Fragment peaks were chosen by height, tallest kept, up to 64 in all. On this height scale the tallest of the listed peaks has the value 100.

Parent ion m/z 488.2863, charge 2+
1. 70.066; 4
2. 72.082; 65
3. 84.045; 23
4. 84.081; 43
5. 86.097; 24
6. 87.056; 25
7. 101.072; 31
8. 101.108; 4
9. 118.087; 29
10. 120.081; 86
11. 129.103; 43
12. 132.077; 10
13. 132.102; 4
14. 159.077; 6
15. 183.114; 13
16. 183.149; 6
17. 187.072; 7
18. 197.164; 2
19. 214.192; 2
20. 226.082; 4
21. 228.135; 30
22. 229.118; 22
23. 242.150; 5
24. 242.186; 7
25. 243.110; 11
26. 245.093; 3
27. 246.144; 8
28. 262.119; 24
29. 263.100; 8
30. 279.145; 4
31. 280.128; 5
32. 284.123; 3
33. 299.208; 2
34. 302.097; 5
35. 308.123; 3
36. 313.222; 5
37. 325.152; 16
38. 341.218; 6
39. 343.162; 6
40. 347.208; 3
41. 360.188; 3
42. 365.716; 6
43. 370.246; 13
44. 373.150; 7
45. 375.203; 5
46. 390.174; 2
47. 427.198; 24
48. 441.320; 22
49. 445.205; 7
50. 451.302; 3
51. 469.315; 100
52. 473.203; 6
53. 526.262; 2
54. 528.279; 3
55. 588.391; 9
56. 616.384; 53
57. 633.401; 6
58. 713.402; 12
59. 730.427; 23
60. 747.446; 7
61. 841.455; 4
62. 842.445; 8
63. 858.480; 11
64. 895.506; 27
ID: KLGAVFNQV, 99%
Modifications: none | Molecular formula: C45H74N12O12 | Calculated monoisotopic mass: 974.5549 Da | Backbone bonds with an ion: 7 of 8 | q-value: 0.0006 | Measured neutral mass: 974.558 Da | Order taken from the database: K1-L2
Annotation:
b(5)+: 469.32
immonium F: 120.08
immonium V: 72.08
b(6)+: 616.38
immonium K-NH3: 84.08
immonium Q: 101.07
y(2)-H2O+: 228.14
y(1)+: 118.09
immonium N: 87.06
internal FN: 262.12
immonium L/I: 86.10
b(7)+: 730.43
immonium Q-NH3: 84.05
y(2)-NH3+: 229.12
a(5)+: 441.32
b(4)+: 370.25
b(7)-NH3+: 713.40
b(8)+: 858.48
internal NQ: 243.11
a(6)+: 588.39
y(2)+: 246.14
b(2)+: 242.19
internal LGAV: 341.22
b(7)++: 365.72
y(3)-NH3+: 343.16
internal GAVF: 375.20
internal LGA: 242.15
b(8)-NH3+: 841.46
a(1)+: 101.11
b(5)-H2O+: 451.30
y(3)+: 360.19
b(3)+: 299.21
a(2)+: 214.19

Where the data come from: The biological material was derived from Homo sapiens. Recorded for this sample: extract: MHC class I immunoprecipitated peptides. There was no protease digestion in this experiment. The mass spectrometer used for acquisition was orbitrap.